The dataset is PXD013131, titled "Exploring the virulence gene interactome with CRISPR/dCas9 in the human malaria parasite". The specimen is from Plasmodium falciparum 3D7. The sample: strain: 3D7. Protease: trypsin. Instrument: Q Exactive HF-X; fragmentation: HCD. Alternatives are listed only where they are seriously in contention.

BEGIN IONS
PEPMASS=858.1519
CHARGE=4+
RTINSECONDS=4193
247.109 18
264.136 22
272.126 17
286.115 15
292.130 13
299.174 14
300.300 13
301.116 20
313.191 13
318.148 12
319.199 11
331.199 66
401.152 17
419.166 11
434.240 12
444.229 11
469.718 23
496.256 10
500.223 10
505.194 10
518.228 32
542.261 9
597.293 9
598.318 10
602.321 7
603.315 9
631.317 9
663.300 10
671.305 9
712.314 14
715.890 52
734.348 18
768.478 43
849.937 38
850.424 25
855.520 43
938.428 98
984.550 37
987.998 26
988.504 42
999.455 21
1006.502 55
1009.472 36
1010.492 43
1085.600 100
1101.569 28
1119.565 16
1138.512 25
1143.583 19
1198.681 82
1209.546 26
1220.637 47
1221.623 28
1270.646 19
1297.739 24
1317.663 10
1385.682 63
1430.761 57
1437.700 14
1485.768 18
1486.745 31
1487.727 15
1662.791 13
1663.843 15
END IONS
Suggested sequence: NLANEENTPTAPHLIENQYAAEAPYDEWTK
Probability correct: 0.90
Molecular formula: C151H221N39O53; Monoisotopic mass: 3428.5797 Da; Precursor mass error: -0.3 ppm; Intensity explained: 15%; Source protein: Small ribosomal subunit protein uS2 (RPS2, Q8IJD4); Residues: 213-242; Protein's organism: Plasmodium falciparum; Precursor neutral mass: 3428.578 Da; Order not fixed by the main ion series: N1-A3, N4-E5, N7-A20, P24-E27, W28-K30
Assigned peaks: b_3 (299.174), y_3 (434.240), y_7++ (469.718), b_5 (542.261), b_6 (671.305), y_7 (938.428), y_8 (1009.472), y_9 (1138.512), y_10 (1209.546)